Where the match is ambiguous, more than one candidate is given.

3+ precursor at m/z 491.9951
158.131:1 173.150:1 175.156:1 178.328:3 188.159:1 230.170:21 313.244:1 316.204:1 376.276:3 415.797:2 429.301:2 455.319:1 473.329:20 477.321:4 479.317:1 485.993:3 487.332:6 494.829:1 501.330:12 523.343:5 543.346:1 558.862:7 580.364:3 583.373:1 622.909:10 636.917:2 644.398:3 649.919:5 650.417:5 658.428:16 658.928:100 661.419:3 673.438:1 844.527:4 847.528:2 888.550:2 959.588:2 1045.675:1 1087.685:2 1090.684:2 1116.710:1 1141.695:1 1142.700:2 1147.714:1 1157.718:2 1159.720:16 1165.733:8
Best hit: K(tmt)AGGTK(tmt)PK(tmt) (likely, 65%) or (tmt)-KAGGTK(tmt)PK(tmt) (long shot, 30%)
Too few site-determining ions to place the modification firmly.
Explained peaks for the leading candidate:
230.17  tag ion
473.33  y2
501.33  b6++
558.86  y7++
523.34  y6++
376.28  y1
485.99  precursor-H2O+++
644.40  b5
429.30  b2
415.80  y3++
1045.68  y6
494.83  y5++
1116.71  y7
543.35  b4
455.32  y2-H2O

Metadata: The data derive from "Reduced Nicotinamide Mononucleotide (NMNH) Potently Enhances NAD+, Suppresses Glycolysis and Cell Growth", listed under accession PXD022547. The sample analysed here came from Homo sapiens. Sample conditions: material: cultured cells. The proteins had been digested by trypsin. Fragmentation: HCD; instrument: Orbitrap Fusion Lumos.